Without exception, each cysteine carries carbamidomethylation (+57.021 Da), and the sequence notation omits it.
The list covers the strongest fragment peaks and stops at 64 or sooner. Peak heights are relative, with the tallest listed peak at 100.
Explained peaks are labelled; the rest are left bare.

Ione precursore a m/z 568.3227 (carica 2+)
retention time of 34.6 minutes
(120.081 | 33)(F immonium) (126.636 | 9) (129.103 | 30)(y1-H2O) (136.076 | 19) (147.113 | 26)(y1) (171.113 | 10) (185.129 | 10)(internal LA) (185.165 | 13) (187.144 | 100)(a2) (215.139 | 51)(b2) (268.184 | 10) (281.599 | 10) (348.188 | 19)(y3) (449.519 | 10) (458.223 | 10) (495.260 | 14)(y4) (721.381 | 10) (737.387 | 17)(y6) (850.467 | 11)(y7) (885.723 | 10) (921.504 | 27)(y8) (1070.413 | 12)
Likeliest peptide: TLAIELFNSK
Confidence in the match: near certain
PTMs: none; Theoretical neutral mass: 1134.6285 Da; Precursor mass error: +2.1 ppm; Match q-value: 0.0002; Observed mass: 1134.631 Da; Residues whose order the peaks leave open: T1-L2, E5-L6, N8-S9

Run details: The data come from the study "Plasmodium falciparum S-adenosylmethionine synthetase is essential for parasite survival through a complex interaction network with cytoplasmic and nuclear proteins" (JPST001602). Sample conditions: organism: Plasmodium falciparum; strain: NF54; extract: streptavidin pull-down of biotinylated proteins; method: nanoLC-MS/MS Orbitrap Exploris 480 DDA positive mode. Peptides were produced with trypsin as the protease. The spectra were recorded with HCD fragmentation.